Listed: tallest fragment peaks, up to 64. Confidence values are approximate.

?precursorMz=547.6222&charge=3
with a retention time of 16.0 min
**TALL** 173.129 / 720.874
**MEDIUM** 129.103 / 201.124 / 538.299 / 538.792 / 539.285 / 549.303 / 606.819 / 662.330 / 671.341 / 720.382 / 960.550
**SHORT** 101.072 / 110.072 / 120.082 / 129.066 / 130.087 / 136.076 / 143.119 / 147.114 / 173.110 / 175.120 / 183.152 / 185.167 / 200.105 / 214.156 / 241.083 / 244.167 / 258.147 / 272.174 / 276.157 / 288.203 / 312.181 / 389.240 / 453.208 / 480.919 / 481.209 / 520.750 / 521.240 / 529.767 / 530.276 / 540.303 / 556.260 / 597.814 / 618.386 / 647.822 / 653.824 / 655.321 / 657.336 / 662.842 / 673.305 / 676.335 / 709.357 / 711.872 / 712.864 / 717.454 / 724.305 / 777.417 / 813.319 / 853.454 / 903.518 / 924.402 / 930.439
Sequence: SLVEN[Deamidated]HGGEVTKLEK
Probability: 0.99
Formula: C70H117N19O26
Matched intensity: 65%
Bonds covered: 12 of 14
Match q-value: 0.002
Observed mass: 1639.845 Da
Peak assignments:
y1	147.114
y2	276.157
y3	389.240
y5	618.386
y6	717.454
y8	903.518
y9	960.550
y10++	549.303
y11++	606.819
y12++	671.341
y13++	720.874
y13+++	480.919
y14++	777.417
b2	201.124
b9	924.402
y1-H2O	129.103
y1-NH3	130.087
y2-H2O	258.147
y10-H2O++	540.303
y11-H2O++	597.814
y12-H2O++	662.330
y13-H2O++	711.872
a2	173.129
internal VEN[Deamidated]H	481.209
imm H	110.072

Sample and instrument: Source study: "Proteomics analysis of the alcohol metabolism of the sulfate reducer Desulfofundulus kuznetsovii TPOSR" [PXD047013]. The sample is from Desulfofundulus sp. TPOSR. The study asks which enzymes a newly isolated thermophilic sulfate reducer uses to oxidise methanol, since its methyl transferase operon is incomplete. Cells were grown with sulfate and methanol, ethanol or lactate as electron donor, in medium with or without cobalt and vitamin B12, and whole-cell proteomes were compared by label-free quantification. Sample details: strain: TPOSR (DSM 110707); genome: GCF_011393055.1; material: cells; treatment: lactate (20 mM) as electron donor; time: mid-exponential phase. The digesting enzyme was trypsin. MS2 spectra: HCD, acquired on Orbitrap Exploris 480.